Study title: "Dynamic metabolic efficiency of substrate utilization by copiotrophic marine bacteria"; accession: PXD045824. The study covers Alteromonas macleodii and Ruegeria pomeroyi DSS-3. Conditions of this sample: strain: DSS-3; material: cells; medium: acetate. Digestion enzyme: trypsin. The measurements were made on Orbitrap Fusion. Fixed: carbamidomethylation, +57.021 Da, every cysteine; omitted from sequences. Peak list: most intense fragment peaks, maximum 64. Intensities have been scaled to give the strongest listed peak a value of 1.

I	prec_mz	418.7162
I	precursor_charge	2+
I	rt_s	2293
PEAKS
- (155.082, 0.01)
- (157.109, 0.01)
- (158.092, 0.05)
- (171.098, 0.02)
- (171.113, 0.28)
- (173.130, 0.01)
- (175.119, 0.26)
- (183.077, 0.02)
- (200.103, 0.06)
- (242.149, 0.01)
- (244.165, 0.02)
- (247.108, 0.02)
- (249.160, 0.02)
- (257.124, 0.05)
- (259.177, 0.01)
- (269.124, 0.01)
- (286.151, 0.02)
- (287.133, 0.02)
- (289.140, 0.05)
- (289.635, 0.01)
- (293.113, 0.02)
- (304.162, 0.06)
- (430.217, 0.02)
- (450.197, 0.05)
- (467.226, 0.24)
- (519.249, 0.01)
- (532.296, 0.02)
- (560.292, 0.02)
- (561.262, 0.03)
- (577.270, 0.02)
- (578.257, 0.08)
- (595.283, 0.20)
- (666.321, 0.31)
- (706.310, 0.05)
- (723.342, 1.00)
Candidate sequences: {"LGAQYER": "very high, 99%"}
Modified residues: none | Share of listed intensity explained: 93% | Residues whose order the peaks leave open: none
Annotated peaks:
175.119  y(1)
304.162  y(2)
467.226  y(3)
595.283  y(4)
666.321  y(5)
723.342  y(6)
171.113  b(2)
242.149  b(3)
157.109  y(1)-H2O
158.092  y(1)-NH3
286.151  y(2)-H2O
287.133  y(2)-NH3
450.197  y(3)-NH3
577.270  y(4)-H2O
578.257  y(4)-NH3
289.140  y(4)-H2O++
289.635  y(4)-NH3++
706.310  y(6)-NH3
200.103  internal AQ
257.124  internal GAQ
293.113  internal YE